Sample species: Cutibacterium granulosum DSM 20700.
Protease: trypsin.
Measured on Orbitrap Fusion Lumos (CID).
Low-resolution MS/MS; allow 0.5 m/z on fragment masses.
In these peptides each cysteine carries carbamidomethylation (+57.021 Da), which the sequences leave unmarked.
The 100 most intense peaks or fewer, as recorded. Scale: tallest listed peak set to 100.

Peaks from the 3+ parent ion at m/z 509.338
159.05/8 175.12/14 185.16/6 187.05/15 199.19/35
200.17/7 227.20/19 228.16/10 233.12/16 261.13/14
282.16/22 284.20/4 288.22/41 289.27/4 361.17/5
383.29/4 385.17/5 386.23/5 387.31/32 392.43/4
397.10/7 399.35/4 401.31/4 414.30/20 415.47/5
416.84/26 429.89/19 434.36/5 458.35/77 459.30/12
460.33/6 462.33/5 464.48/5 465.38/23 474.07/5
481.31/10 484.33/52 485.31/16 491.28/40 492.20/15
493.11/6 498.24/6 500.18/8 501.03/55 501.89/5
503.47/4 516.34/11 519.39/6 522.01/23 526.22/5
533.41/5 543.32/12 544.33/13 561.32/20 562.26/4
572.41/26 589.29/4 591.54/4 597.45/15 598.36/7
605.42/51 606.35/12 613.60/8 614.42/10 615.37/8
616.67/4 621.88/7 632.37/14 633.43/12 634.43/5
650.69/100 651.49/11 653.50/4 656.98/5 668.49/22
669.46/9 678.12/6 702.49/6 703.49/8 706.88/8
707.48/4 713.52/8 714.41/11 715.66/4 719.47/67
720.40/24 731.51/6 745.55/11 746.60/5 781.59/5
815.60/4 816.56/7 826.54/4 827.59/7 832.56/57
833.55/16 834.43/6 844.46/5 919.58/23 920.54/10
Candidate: LLGVKPHLALPVLR (99%)
Modified residues: none | Chemical formula: C73H128N20O15 | Bond coverage: 11 of 13 | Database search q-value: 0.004 | Neutral mass: 1524.992 Da | Order not shown by the fragments: K5-H7
Fragment annotation:
mz,ion
175.12,y1
288.22,y2
387.31,y3
484.33,y4
597.45,y5
668.49,y6
781.59,y7
572.41,y10^2
621.88,y11^2
650.69,y12^2
706.88,y13^2
227.20,b2
284.20,b3
383.29,b4
745.55,b7
429.89,b8^2
465.38,b9^2
522.01,b10^2
199.19,a2
485.31,y4+i
598.36,y5+i
669.46,y6+i
746.60,b7+i